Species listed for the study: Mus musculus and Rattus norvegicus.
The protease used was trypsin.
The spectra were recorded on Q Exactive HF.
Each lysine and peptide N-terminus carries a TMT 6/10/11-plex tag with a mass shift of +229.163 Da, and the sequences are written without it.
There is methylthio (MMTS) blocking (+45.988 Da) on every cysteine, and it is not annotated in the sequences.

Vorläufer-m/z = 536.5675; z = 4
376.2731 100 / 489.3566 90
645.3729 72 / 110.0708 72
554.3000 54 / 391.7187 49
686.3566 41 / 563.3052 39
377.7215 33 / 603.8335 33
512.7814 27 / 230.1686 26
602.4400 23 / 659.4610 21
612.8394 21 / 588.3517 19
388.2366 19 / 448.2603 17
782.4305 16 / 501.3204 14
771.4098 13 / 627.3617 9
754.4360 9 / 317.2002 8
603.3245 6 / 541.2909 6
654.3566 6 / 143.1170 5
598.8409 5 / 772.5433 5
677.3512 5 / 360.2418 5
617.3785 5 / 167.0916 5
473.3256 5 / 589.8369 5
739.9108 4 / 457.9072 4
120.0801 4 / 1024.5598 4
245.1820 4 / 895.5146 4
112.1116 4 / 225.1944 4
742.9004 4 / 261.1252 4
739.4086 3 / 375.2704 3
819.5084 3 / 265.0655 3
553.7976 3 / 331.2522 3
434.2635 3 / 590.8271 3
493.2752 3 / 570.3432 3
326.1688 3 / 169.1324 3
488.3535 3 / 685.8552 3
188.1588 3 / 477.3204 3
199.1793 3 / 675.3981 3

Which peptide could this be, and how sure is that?
1) SALSGHLETVM[Oxidation]LGLLK | 99%

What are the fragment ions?
immonium H = 110.0708, cleaved tag = 230.1686, y2^2 = 245.1820, internal M[Oxidation]L = 261.1252, b1 = 317.2002, a2 = 360.2418, y1 = 376.2731, b2 = 388.2366, b6^2 = 391.7187, b7^2 = 448.2603, a3 = 473.3256, y2 = 489.3566, b3 = 501.3204, b8^2 = 512.7814, b9-H2O^2 = 554.3000, b9^2 = 563.3052, b4-H2O = 570.3432, b4 = 588.3517, y3 = 602.4400, b10-H2O^2 = 603.8335, b10^2 = 612.8394, a5 = 617.3785, b5-H2O = 627.3617, b5 = 645.3729, y4 = 659.4610, b11-H2O^2 = 677.3512, b11^2 = 686.3566, b12^2 = 742.9004, a6 = 754.4360, b13^2 = 771.4098, y5 = 772.5433, b6 = 782.4305, b7 = 895.5146, b8 = 1024.5598